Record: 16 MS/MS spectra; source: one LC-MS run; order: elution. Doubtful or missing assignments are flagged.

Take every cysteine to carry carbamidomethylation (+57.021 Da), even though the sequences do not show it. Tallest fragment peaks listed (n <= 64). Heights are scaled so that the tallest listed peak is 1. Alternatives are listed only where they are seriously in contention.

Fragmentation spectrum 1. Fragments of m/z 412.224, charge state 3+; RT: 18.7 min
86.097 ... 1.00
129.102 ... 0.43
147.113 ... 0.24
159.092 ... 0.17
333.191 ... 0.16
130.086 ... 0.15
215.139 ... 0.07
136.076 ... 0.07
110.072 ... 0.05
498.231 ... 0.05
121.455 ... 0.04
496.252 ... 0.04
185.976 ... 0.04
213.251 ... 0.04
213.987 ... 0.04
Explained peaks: 147.11 -> y1 +K, 333.19 -> y2 +W, 496.25 -> y3 +Y, 129.10 -> y1-H2O, 130.09 -> y1-NH3, 215.14 -> a2, 498.23 -> internal ERPD, 86.10 -> L/I immonium, 136.08 -> Y immonium, 159.09 -> W immonium
Interpretation: LERPDKYWK
Estimated confidence: 0.90
Competing matches: none
Modifications: none | Theoretical neutral mass: 1233.6506 Da | Matched intensity: 92% | Cleavages seen: 3 of 8 | Order not fixed by the main ion series: L1-K6

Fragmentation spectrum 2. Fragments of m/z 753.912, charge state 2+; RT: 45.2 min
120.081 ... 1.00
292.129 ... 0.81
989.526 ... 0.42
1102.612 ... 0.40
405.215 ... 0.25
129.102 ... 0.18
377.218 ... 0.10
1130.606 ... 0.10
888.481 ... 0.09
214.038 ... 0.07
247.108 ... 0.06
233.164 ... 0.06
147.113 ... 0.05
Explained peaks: 147.11 -> y1 +K, 888.48 -> y8, 989.53 -> y9 +T, 1102.61 -> y10 +L, 292.13 -> b3 +SGF, 405.22 -> b4 +I, 129.10 -> y1-H2O, 377.22 -> a4, 120.08 -> F immonium
Interpretation: SGFILTNDAELAKK
Estimated confidence: 0.90
Competing matches: none
Modifications: none | Theoretical neutral mass: 1505.8090 Da | Matched intensity: 92% | Cleavages seen: 5 of 13 | Order not fixed by the main ion series: S1-F3, N7-K13

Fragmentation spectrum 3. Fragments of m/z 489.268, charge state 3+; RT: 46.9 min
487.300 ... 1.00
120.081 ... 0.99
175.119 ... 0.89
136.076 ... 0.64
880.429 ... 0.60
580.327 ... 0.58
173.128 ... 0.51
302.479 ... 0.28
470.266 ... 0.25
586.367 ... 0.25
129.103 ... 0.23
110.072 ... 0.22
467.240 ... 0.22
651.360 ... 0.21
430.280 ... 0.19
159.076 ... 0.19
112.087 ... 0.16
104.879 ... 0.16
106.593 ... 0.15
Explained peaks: 175.12 -> y1 +R, 487.30 -> y4 +NVV, 586.37 -> y5 +V, 467.24 -> b3 +RFY, 580.33 -> b4 +L, 651.36 -> b5 +A, 880.43 -> b7 +ND, 470.27 -> y4-NH3, 112.09 -> R-NH3 immonium, 120.08 -> F immonium, 136.08 -> Y immonium
Interpretation: RFYLANDVNVVR
Estimated confidence: 0.99
Competing matches: none
Modifications: none | Theoretical neutral mass: 1464.7837 Da | Matched intensity: 75% | Cleavages seen: 6 of 11 | Order not fixed by the main ion series: R1-Y3, N6-D7, N9-V11

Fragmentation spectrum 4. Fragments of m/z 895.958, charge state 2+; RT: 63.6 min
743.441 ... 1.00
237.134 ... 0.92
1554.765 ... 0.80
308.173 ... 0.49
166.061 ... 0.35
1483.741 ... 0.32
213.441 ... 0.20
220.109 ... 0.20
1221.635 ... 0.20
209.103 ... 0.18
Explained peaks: 743.44 -> y7, 1221.64 -> y11, 1483.74 -> y13 +FD, 1554.77 -> y14 +A, 237.13 -> b2 +VH, 308.17 -> b3 +A, 209.10 -> internal HA
Interpretation: VHAFDLYSDPVTVATR
Estimated confidence: 0.90
Competing matches: none
Modifications: none | Theoretical neutral mass: 1789.8999 Da | Matched intensity: 84% | Cleavages seen: 4 of 15 | Order not fixed by the main ion series: V1-H2, F4-D5, L6-D9, P10-R16

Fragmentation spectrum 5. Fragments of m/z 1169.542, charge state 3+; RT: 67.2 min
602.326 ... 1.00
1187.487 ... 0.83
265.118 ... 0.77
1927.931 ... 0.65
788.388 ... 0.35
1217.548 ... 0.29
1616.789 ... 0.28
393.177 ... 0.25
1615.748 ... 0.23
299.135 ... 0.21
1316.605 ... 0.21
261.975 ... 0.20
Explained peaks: 602.33 -> y5, 788.39 -> y7 +AD, 1217.55 -> y10 +NWE, 1316.61 -> y11 +V, 1615.75 -> y14 +GIE, 1927.93 -> y17 +PSK, 265.12 -> b2 +TY, 393.18 -> b3 +Q, 299.14 -> internal PNS
Interpretation: TYQPNSYGAAGGPEADPSKGIEVNWEADGEIQR
Estimated confidence: 0.90
Competing matches: none
Modifications: none | Theoretical neutral mass: 3505.6022 Da | Matched intensity: 75% | Cleavages seen: 8 of 32 | Order not fixed by the main ion series: T1-Y2, P4-D16, P17-K19, G20-E22, N24-E26, A27-D28, G29-R33

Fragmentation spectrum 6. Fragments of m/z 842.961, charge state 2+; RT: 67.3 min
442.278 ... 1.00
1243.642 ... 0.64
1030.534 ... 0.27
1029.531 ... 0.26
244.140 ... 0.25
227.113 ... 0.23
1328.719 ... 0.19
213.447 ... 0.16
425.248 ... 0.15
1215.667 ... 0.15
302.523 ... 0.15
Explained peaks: 442.28 -> y4, 1328.72 -> y12, 244.14 -> b2 +SR, 1243.64 -> b11, 425.25 -> y4-NH3, 227.11 -> b2-NH3
Interpretation: SRIPMIAFTPEPGIR
Estimated confidence: 0.60
Competing matches: none

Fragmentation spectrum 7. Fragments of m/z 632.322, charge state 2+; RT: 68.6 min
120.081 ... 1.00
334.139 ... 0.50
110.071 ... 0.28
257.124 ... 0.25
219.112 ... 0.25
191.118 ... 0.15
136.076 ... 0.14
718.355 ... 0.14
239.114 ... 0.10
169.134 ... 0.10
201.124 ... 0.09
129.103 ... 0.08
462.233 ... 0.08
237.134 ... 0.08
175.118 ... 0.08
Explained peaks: 257.12 -> y2 +HT, 718.36 -> y6, 219.11 -> b2 +FA, 334.14 -> b3 +D, 239.11 -> y2-H2O, 191.12 -> a2, 237.13 -> internal VH, 462.23 -> internal VYQA, 110.07 -> H immonium, 120.08 -> F immonium, 136.08 -> Y immonium
Interpretation: FADLVYQAVHT
Estimated confidence: 0.90
Competing matches: none
Modifications: none | Theoretical neutral mass: 1262.6295 Da | Matched intensity: 90% | Cleavages seen: 4 of 10 | Order not fixed by the main ion series: F1-A2, L4-V5, Y6-V9, H10-T11

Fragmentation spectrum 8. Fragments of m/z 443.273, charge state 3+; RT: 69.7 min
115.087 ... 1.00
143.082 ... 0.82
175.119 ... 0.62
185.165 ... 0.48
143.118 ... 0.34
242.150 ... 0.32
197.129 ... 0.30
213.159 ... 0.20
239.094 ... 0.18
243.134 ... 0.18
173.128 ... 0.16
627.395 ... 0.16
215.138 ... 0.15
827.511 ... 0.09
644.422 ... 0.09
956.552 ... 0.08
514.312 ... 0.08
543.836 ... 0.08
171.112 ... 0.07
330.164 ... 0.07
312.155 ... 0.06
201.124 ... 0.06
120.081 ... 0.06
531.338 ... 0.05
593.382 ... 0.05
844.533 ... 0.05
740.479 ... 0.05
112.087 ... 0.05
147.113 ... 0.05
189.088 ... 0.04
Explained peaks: 175.12 -> y1 +R, 531.34 -> y4 +SIR, 644.42 -> y5 +L, 844.53 -> y7 +SL, 543.84 -> y9^2 +LE, 143.08 -> b2 +AA, 242.15 -> b3 +V, 514.31 -> y4-NH3, 627.40 -> y5-NH3, 740.48 -> y6-NH3, 827.51 -> y7-NH3, 956.55 -> y8-NH3, 115.09 -> a2, 143.12 -> internal AV-CO, 171.11 -> internal AV, 173.13 -> internal SL-CO, 185.17 -> internal VL-CO, 201.12 -> internal SL, 213.16 -> internal VL, 215.14 -> internal LE-CO, 243.13 -> internal LE, 312.16 -> internal LES-H2O, 330.16 -> internal LES, 112.09 -> R-NH3 immonium
Interpretation: AAVLESLLSIRR
Estimated confidence: 0.99
Competing matches: none
Modifications: none | Theoretical neutral mass: 1326.7983 Da | Matched intensity: 89% | Cleavages seen: 6 of 11 | Order not fixed by the main ion series: L4-E5, S6-L7, S9-R11

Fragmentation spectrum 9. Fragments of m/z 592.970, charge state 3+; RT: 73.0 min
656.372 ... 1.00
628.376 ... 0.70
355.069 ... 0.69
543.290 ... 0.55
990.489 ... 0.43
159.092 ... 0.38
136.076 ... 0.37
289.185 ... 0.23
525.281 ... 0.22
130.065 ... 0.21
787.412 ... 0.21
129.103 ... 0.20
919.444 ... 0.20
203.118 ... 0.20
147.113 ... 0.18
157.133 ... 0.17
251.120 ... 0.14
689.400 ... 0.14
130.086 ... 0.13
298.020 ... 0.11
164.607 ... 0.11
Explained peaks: 147.11 -> y1 +K, 289.19 -> y3 +AA, 689.40 -> y6 +WTI, 919.44 -> y8 +DD, 990.49 -> y9 +A, 543.29 -> b5, 656.37 -> b6 +I, 787.41 -> b7 +M, 129.10 -> y1-H2O, 130.09 -> y1-NH3, 525.28 -> b5-H2O, 628.38 -> a6, 159.09 -> W immonium
Interpretation: RGELSIMADDWTIAAK
Estimated confidence: 0.90
Competing matches: none
Modifications: none | Theoretical neutral mass: 1775.8876 Da | Matched intensity: 70% | Cleavages seen: 7 of 15 | Protein match: Lysine--tRNA ligase (lysS, A0ACD4B866) | Order not fixed by the main ion series: R1-S5, W11-I13

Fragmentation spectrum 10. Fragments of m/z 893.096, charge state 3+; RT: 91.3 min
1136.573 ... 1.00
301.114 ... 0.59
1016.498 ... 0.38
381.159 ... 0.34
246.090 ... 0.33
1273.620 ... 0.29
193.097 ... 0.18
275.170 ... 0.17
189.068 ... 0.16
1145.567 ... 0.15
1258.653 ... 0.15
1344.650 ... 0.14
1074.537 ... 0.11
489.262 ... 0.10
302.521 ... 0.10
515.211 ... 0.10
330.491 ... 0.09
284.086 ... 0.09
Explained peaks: 1136.57 -> y12, 1273.62 -> y13 +H, 1344.65 -> y14 +A, 189.07 -> b2 +GM, 246.09 -> b3 +G
Interpretation: GMGYYTGTIFELAHPSVSYSLGGGGR
Estimated confidence: 0.60
Competing matches: NGEVDMVETGSQELIDQVKDVDGAK as its M+1 isotope (0.05)
Different peptides fit this precursor.

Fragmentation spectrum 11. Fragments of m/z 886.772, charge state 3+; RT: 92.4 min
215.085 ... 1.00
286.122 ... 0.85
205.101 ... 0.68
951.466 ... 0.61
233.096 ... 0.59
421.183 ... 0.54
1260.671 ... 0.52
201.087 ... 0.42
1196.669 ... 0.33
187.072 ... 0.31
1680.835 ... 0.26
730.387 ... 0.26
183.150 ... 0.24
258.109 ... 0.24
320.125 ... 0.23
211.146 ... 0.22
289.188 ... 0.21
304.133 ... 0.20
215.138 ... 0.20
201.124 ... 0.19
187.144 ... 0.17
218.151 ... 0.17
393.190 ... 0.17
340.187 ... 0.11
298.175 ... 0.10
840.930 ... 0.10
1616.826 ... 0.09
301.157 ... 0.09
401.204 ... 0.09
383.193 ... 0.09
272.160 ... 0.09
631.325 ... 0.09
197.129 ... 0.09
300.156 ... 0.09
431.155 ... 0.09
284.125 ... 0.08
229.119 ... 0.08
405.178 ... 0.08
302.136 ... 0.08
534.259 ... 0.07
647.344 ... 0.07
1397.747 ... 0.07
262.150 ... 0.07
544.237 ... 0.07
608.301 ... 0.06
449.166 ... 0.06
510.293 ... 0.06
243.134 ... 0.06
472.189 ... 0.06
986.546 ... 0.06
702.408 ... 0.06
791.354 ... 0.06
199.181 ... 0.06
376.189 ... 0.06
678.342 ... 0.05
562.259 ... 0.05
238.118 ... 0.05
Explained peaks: 218.15 -> y2 +AK, 289.19 -> y3 +A, 608.30 -> y6 +FGD, 951.47 -> y9 +PVM[Oxidation], 1260.67 -> y12 +PIV, 1397.75 -> y13 +H, 1680.84 -> y16 +PGE, 840.93 -> y16^2, 233.10 -> b2 +MT, 304.13 -> b3 +A, 201.12 -> y2-NH3, 272.16 -> y3-NH3, 1196.67 -> y12-CH4SO, 215.09 -> b2-H2O, 286.12 -> b3-H2O, 472.19 -> b5-H2O, 205.10 -> a2, 183.15 -> internal LP-CO, 187.07 -> internal EG, 197.13 -> internal VP, 201.09 -> internal AE, 211.15 -> internal LP, 229.12 -> internal DL, 258.11 -> internal AEG, 284.13 -> internal PGE, 302.14 -> internal TAE, 320.13 -> internal GFD, 376.19 -> internal FDL, 405.18 -> internal AEGF, 421.18 -> internal PGEH, 449.17 -> internal EGFD, 631.33 -> internal PGEHPI
Interpretation: MTAEGFDLLPGEHPIVPVM[Oxidation]FGDAAK
Estimated confidence: 0.90
Competing matches: none
Modifications: oxidation on M19 | Theoretical neutral mass: 2657.2869 Da | Matched intensity: 79% | Cleavages seen: 9 of 24 | Order not fixed by the main ion series: M1-T2, E4-L9, P10-E12, P14-V16, P17-M19, F20-D22, A24-K25

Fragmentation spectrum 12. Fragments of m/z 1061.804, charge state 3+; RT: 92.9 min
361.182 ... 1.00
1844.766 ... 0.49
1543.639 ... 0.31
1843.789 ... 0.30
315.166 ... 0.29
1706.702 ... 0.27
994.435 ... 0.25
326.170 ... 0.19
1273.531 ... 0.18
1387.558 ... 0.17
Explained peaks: 361.18 -> y3 +GER, 994.44 -> y8, 1387.56 -> y11 +DYD, 1543.64 -> y13 +GV, 1706.70 -> y14 +Y, 315.17 -> b3 +NSL, 326.17 -> internal PLD
Interpretation: NSLDDAGAPLDATVHYGVDYDNAFWDGER
Estimated confidence: 0.90
Competing matches: none
Modifications: none | Theoretical neutral mass: 3182.3854 Da | Matched intensity: 72% | Cleavages seen: 6 of 28 | Order not fixed by the main ion series: N1-L3, D4-H15, G17-V18, D19-D21, N22-D26, G27-R29

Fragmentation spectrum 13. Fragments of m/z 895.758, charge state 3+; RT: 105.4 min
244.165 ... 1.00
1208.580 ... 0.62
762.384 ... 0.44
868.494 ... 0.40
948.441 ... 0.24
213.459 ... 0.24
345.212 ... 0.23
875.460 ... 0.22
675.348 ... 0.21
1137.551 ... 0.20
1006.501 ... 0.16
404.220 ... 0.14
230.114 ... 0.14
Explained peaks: 244.17 -> y2 +PK, 345.21 -> y3 +T, 675.35 -> y6 +GSW, 762.38 -> y7 +S, 875.46 -> y8 +L, 1006.50 -> y9 +M, 1137.55 -> y10 +M, 1208.58 -> y11 +A, 948.44 -> b8, 230.11 -> internal TQ
Interpretation: ETDLRDAFTQSNVAMMLSGSWTPK
Estimated confidence: 0.90
Competing matches: none
Modifications: none | Theoretical neutral mass: 2684.2574 Da | Matched intensity: 82% | Cleavages seen: 9 of 23 | Order not fixed by the main ion series: E1-F8, T9-V13, G19-W21, P23-K24

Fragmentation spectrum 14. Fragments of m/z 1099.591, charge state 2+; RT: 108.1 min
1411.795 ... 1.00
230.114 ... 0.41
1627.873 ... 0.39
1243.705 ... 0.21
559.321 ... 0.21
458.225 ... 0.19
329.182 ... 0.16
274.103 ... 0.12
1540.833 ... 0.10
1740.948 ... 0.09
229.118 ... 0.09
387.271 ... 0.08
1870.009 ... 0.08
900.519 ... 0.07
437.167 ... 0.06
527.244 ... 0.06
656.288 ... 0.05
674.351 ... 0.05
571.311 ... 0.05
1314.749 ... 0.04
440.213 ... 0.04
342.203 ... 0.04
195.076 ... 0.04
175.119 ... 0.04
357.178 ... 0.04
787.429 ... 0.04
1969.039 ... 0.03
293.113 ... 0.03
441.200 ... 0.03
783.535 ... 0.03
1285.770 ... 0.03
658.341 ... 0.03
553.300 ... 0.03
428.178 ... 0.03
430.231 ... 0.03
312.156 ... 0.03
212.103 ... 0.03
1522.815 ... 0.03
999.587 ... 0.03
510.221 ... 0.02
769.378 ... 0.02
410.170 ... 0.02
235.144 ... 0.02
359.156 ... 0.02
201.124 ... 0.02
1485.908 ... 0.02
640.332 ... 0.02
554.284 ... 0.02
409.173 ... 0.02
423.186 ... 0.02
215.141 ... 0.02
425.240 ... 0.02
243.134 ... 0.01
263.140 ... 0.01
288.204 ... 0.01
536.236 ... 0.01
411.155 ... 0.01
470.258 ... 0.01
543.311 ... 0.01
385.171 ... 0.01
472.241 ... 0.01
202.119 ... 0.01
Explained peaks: 175.12 -> y1 +R, 288.20 -> y2 +L, 387.27 -> y3 +V, 559.32 -> y5 +GD, 674.35 -> y6 +D, 787.43 -> y7 +I, 900.52 -> y8 +L, 999.59 -> y9 +V, 1243.71 -> y11 +PF, 1314.75 -> y12 +A, 1411.80 -> y13 +P, 1540.83 -> y14 +E, 1627.87 -> y15 +S, 1740.95 -> y16 +I, 1870.01 -> y17 +E, 1969.04 -> y18 +V, 230.11 -> b2 +TQ, 329.18 -> b3 +V, 458.23 -> b4 +E, 571.31 -> b5 +I, 658.34 -> b6 +S, 1522.82 -> y14-H2O, 212.10 -> b2-H2O, 312.16 -> b3-NH3, 440.21 -> b4-H2O, 441.20 -> b4-NH3, 553.30 -> b5-H2O, 554.28 -> b5-NH3, 640.33 -> b6-H2O, 769.38 -> b7-H2O, 202.12 -> a2, 430.23 -> a4, 543.31 -> a5, 201.12 -> internal IS, 215.14 -> internal EI-CO, 229.12 -> internal VE, 243.13 -> internal EI, 342.20 -> internal VEI, 357.18 -> internal QVE, 385.17 -> internal SEPA, 470.26 -> internal QVEI
Interpretation: TQVEISEPAPFVLIDGDVLR
Estimated confidence: 0.75
Competing matches: TQVELSEPAPFVLIDGDVLR (0.25)
Leucine and isoleucine cannot be told apart here.

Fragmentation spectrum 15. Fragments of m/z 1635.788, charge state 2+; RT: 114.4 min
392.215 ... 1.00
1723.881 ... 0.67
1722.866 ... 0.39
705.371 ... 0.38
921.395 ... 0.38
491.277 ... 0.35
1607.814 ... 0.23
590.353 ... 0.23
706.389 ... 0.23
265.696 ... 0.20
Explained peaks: 392.22 -> y4, 491.28 -> y5 +V, 590.35 -> y6 +V, 705.37 -> y7 +D, 1607.81 -> y16, 1722.87 -> y17 +D, 921.40 -> b9, 1723.88 -> y17 iso1
Interpretation: TADAGDYNLGQELTVDGTFEAGQLVDVVGTSK
Estimated confidence: 0.60
Competing matches: none

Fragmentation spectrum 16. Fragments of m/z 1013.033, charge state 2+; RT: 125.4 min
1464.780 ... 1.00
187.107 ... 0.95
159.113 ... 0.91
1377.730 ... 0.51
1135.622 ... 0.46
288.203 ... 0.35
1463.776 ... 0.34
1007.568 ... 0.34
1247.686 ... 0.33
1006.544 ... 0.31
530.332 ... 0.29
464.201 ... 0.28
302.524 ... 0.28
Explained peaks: 288.20 -> y2 +LR, 530.33 -> y4 +LE, 1006.54 -> y8, 1247.69 -> y10 +LQ, 1463.78 -> y12 +SE, 187.11 -> b2 +SV, 159.11 -> a2
Interpretation: SVFDLSELQAEYILELR
Estimated confidence: 0.90
Competing matches: none
Modifications: none | Theoretical neutral mass: 2024.0466 Da | Matched intensity: 55% | Cleavages seen: 6 of 16 | Order not fixed by the main ion series: S1-V2, F3-L5, S6-E7, L8-Q9, A10-I13, L14-E15, L16-R17

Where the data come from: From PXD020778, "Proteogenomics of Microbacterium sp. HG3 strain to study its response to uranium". The sample was obtained from Microbacterium sp. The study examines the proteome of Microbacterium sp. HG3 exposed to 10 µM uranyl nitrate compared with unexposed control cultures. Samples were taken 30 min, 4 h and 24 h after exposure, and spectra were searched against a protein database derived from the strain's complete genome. The sample: strain: HG3. The proteins were cleaved with trypsin. Measured on Q Exactive HF.